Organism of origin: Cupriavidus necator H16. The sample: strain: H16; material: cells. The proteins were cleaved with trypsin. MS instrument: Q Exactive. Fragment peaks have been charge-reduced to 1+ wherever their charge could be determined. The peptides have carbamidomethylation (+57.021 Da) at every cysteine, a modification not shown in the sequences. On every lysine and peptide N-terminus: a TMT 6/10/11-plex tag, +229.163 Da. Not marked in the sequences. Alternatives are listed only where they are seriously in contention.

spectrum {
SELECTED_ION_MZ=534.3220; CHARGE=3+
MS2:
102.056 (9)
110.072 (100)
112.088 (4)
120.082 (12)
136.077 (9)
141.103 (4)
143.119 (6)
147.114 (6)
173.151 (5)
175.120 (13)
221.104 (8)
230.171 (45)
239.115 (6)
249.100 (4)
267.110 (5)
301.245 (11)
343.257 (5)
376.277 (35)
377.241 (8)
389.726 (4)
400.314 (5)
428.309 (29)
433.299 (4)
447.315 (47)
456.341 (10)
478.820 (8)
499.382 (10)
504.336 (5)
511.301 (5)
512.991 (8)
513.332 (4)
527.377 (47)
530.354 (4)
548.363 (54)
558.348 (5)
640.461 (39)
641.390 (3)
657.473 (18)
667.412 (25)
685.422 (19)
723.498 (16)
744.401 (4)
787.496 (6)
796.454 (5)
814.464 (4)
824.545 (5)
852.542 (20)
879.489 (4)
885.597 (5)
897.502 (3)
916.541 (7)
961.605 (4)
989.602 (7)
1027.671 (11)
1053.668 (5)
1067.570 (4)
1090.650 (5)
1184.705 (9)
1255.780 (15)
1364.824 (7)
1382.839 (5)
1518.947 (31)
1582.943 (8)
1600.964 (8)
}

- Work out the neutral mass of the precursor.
  From (m/z − 1.00728) × 3 we get 1599.944 Da.

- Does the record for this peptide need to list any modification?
  Yes. On the peptide: oxidation on M5.

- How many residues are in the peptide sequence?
  Number of residues: 10.

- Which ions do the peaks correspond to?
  {"H immonium": 110.072, "y3": 548.363, "y2": 447.315, "b3": 527.377, "whole tag": 230.171, "b4": 640.461, "y1": 376.277, "b2": 428.309, "y4-H2O": 667.412, "b6-CH4SO": 852.542, "y4": 685.422, "b5-CH4SO": 723.498, "a1": 301.245, "a3": 499.382, "E immonium": 102.056, "internal HT-H2O": 221.104, "parent": 1600.964, "parent-CH4SO 3+": 512.991, "b7-CH4SO": 989.602, "b6": 916.541, "internal HT": 239.115, "b5": 787.496, "y5-H2O": 796.454, "internal EH": 267.110, "b8-CH4SO": 1090.650, "a2": 400.314, "y5": 814.464, "y3-H2O": 530.354, "internal EH-H2O": 249.100, "y6-CH4SO": 897.502}

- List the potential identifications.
  VVVLM(+15.99)EHTAK
Confidence: 0.99

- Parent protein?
  CoA transferase subunit B (H16_A1332, Q0KBZ9), residues 139 to 148.

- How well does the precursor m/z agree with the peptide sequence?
  Calculated m/z 534.3214 implies an error of +1.1 ppm.

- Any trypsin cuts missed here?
  Zero.